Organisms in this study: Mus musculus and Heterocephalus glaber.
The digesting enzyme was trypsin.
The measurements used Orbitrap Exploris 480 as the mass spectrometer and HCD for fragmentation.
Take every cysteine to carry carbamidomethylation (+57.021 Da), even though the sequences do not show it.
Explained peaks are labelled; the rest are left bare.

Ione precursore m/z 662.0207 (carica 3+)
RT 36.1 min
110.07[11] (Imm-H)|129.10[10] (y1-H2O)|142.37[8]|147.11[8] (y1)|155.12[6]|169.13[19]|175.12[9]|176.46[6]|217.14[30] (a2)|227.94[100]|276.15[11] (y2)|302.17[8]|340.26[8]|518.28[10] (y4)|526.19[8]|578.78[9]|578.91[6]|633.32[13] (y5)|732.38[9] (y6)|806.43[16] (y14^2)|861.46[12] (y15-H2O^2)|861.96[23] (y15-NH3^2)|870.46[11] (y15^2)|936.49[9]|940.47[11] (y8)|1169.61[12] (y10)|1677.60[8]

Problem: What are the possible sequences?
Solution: IMQTVEITKHAVDIEEK, probability 99%